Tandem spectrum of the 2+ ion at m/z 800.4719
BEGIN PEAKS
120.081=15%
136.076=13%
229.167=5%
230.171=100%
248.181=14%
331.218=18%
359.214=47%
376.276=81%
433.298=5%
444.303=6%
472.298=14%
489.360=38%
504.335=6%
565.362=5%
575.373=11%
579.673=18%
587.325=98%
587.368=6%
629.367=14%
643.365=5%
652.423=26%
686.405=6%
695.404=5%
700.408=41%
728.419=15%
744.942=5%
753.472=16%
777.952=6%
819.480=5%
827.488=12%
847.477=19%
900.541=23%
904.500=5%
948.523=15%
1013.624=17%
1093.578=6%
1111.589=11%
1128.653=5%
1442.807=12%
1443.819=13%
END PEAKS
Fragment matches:
| m/z | ion |
|---|---|
| 376.276 | y1 +K(tmt) |
| 489.360 | y2 +L |
| 652.423 | y3 +Y |
| 753.472 | y4 +T |
| 900.541 | y5 +F |
| 1013.624 | y6 +L |
| 1128.653 | y7 +D |
| 359.214 | b1 +(tmt)-E |
| 472.298 | b2 +L |
| 587.325 | b3 +D |
| 700.408 | b4 +L |
| 847.477 | b5 +F |
| 948.523 | b6 +T |
| 1111.589 | b7 +Y |
| 1093.578 | b7-H2O |
| 331.218 | a1 |
| 444.303 | a2 |
| 819.480 | a5 |
| 120.081 | imm. F |
| 136.076 | imm. Y |
| 230.171 | tag ion |
Interpretation: (tmt)-ELDLFTYLK(tmt)
Chance of being right: 99%
Also possible: none close
PTMs: a TMT 6/10/11-plex tag on the N-terminus and a TMT 6/10/11-plex tag on K9; Chemical formula: C71[13C]8H124N12[15N]2O20; Monoisotopic mass: 1598.9325 Da; Share of listed intensity explained: 79%; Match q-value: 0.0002; Protein: Dystonin (DST, Q03001); Position in protein: 2966-2974; Protein's organism: Homo sapiens; Measured neutral mass: 1598.929 Da; Stretches of unproven order: none

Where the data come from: The sample derives from Homo sapiens. Experimental condition: material: lung tissue; clinical group: never-smoker lung adenocarcinoma without EGFR or ALK alteration; extract: tryptic peptides, high-pH reversed-phase fraction, global proteome; fraction: 13. Enzyme used for proteolysis: trypsin. Instrument and fragmentation method: Q Exactive, HCD.